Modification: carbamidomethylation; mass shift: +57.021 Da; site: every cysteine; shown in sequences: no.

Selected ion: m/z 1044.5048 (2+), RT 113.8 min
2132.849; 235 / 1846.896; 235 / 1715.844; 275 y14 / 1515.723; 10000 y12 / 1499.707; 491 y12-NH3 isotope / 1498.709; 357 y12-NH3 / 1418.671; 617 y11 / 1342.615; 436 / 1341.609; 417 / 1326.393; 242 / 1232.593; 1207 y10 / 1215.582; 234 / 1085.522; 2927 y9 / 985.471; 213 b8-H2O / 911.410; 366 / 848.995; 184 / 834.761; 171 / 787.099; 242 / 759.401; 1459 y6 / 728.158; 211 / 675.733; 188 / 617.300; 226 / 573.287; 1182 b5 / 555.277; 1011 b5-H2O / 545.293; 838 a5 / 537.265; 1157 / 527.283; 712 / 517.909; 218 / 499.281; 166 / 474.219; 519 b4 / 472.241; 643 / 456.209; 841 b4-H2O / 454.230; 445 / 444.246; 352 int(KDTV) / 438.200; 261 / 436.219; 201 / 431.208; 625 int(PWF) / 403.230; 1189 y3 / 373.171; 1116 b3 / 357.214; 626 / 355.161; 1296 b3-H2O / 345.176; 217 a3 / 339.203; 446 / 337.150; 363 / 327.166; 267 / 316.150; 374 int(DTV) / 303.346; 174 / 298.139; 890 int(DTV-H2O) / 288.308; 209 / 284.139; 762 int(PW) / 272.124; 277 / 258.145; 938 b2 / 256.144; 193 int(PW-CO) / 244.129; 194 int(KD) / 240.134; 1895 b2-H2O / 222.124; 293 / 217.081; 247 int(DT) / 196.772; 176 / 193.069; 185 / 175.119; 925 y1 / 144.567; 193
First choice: EKDTVPWFPNDIQDLDR (99%)
Molecular formula: C93H138N24O31
Calculated monoisotopic mass: 2086.9960 Da
Precursor error: -0.4 ppm
Protein: Phenylalanine-4-hydroxylase (pah, A0A8C4NXA4)
Protein positions: 122-138
Observed mass: 2086.995 Da
Stretches of unproven order: E1-K2, P9-D11, I12-D14, L15-D16

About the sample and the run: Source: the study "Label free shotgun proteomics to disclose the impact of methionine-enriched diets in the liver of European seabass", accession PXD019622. Material from Dicentrarchus labrax was analysed. The sample: material: liver; time: 85 days of feeding. The proteins were cleaved with trypsin. These spectra were measured on Q Exactive.